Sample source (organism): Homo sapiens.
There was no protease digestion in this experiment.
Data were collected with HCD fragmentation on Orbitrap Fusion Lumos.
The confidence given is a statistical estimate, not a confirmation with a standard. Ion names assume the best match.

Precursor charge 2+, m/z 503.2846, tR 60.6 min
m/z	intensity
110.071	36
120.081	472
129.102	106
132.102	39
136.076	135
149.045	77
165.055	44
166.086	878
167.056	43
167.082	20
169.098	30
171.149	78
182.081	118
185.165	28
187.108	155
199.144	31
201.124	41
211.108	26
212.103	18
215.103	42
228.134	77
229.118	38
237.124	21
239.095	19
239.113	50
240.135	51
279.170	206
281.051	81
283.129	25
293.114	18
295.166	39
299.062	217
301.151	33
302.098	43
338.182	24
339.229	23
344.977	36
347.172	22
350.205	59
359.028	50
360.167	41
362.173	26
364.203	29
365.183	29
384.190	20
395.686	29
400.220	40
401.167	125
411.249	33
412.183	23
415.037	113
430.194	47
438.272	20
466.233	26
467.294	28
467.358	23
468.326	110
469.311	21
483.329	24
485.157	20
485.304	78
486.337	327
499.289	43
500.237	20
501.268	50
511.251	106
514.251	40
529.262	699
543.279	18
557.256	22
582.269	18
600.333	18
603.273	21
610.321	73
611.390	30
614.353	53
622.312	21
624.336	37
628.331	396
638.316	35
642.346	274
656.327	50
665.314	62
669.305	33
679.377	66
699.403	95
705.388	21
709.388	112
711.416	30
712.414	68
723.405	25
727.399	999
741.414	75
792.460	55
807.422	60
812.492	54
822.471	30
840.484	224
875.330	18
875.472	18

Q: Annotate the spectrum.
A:
- 727.399: b7
- 166.086: y1
- 120.081: immonium F
- 628.331: b6
- 840.484: b8
- 279.170: y2
- 401.167: int(GDEV)
- 709.388: b7-H2O
- 699.403: a7
- 171.149: a2
- 610.321: b6-H2O
- 807.422: y7
- 812.492: a8
- 430.194: int(KGDE)
- 302.098: int(GDE)
- 499.289: b5
- 201.124: int(EV-CO)
- 400.220: int(VKGD)
- 229.118: int(EV)
- 301.151: int(KGD)
- 199.144: b2
- 822.471: b8-H2O
- 364.203: b7++
- 211.108: int(EV-H2O)
- 622.312: y5
- 600.333: a6

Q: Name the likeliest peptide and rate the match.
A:
- VVKGDEVIF (99%)

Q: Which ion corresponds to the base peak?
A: mz=727.399; ion=b7; description=the first 7 residues (VVKGDEV), charge 1+

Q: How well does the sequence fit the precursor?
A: The calculated m/z is 503.2844, so the error is +0.4 ppm.

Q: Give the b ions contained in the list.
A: b2, b5, b6, b7 and b8.

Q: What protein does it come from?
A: Parafibromin (CDC73, Q6P1J9), residues 19 to 27.